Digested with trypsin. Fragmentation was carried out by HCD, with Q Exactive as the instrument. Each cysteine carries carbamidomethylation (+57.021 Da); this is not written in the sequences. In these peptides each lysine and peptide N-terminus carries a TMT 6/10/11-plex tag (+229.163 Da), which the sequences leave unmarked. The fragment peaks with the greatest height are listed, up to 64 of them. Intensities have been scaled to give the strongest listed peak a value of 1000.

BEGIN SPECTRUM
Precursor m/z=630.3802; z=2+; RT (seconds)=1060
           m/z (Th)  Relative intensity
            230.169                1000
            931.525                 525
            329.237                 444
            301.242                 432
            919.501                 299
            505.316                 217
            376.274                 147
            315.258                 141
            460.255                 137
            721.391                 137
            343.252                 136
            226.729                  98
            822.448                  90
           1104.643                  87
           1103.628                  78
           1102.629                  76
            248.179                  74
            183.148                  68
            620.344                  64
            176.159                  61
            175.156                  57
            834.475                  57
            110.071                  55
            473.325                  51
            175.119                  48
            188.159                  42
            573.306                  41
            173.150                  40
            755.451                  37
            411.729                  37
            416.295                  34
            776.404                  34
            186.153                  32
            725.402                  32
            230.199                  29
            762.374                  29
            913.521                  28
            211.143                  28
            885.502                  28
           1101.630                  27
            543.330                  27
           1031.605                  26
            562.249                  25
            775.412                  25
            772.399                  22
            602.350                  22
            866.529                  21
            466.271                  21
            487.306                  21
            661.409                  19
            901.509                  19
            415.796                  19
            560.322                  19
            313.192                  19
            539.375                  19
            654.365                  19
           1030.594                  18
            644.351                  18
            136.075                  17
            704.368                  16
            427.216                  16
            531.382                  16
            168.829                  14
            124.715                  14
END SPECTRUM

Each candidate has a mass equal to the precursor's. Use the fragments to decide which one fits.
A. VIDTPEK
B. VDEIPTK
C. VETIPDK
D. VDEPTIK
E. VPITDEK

E, i.e. VPITDEK. Counting the matched b and y ions gives 7 for A, 5 for B, 4 for C, 5 for D and 10 for E.

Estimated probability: 0.99
Assigned peaks: {"376.274": "y1", "505.316": "y2", "620.344": "y3", "721.391": "y4", "834.475": "y5", "931.525": "y6", "466.271": "y6²⁺", "329.237": "b1", "539.375": "b3", "755.451": "b5", "487.306": "y2-H2O", "704.368": "y4-NH3", "913.521": "y6-H2O", "301.242": "a1", "427.216": "internal PITD", "230.169": "intact tag"}